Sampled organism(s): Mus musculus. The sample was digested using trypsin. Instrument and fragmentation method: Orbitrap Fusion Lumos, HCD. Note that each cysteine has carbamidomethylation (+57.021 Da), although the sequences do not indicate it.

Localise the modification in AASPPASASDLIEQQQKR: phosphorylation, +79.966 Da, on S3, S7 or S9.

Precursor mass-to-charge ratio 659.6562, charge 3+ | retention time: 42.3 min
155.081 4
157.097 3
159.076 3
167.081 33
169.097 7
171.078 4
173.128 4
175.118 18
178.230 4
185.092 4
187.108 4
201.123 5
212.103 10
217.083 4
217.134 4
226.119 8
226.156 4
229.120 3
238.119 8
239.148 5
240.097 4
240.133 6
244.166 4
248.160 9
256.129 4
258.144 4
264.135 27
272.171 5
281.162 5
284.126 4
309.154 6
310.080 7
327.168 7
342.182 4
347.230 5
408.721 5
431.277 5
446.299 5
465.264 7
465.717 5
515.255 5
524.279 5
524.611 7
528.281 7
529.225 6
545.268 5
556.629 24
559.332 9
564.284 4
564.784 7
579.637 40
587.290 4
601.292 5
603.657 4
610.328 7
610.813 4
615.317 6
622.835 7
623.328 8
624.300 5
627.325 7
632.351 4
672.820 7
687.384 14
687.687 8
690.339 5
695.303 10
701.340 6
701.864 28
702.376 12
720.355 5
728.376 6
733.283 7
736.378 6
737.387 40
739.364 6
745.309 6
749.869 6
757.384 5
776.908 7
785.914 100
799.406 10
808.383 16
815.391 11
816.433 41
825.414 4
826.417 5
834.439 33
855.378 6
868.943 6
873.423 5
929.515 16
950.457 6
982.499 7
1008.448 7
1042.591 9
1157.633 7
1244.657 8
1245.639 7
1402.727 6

The evidence from y13(2+) at 737.387, y14(2+) at 785.914 and y15(2+) at 834.439 fits S3 and not S7. The ions y13(2+) at 737.387, y14(2+) at 785.914 and y15(2+) at 834.439 fit S3 and not S9. S3 carries the modification: AAS[+79.9663]PPASASDLIEQQQKR.

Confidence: 99%
Fragment ions: 785.914 = y14(2+) | 816.433 = y6 | 737.387 = y13(2+) | 834.439 = y15(2+) | 701.864 = y12(2+) | 556.629 = y15(3+) | 175.118 = y1 | 929.515 = y7 | 687.384 = y5 | 212.103 = b3-H3PO4 | 799.406 = y6-NH3 | 559.332 = y4 | 1042.591 = y8 | 1244.657 = y10 | 238.119 = PAS-H2O internal | 169.097 = PA internal | 1157.633 = y9 | 310.080 = b3 | 733.283 = b8 | 622.835 = y10(2+) | 465.264 = y7(2+) | 776.908 = y14-H2O(2+) | 327.168 = PASA internal | 868.943 = y16-H3PO4(2+) | 309.154 = b4-H3PO4 | 728.376 = y13-H2O(2+) | 529.225 = PASASD internal | 1402.727 = y12 | 950.457 = b11-H3PO4 | 201.123 = DL-CO internal | 431.277 = y3 | 408.721 = y6(2+) | 564.284 = b7-H3PO4 | 256.129 = PAS internal | 229.120 = DL internal | 159.076 = AS internal